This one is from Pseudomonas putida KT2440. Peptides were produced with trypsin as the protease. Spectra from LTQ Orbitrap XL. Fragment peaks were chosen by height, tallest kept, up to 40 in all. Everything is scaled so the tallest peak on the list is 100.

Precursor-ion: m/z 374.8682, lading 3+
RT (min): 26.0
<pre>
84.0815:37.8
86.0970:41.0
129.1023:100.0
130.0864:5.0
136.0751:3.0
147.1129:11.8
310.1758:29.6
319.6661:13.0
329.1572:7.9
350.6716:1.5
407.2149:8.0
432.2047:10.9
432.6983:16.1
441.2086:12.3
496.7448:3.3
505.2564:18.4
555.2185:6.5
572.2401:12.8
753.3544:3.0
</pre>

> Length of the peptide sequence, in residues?
9 residues.

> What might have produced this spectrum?
LKQDGRDYK, 99%

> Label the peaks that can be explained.
84.0815: Imm-K-NH3
86.0970: Imm-L/I
129.1023: y1-H2O
130.0864: y1-NH3
136.0751: Imm-Y
147.1129: y1
310.1758: y2
319.6661: y5²⁺
329.1572: int(DGR)
407.2149: b7²⁺
432.2047: y7-H2O²⁺
432.6983: y7-NH3²⁺
441.2086: y7²⁺
496.7448: y8-NH3²⁺
505.2564: y8²⁺
753.3544: y6

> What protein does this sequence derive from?
Tail-specific protease prc (prc, Q88M55), residues 368 to 376.

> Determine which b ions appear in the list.
b7.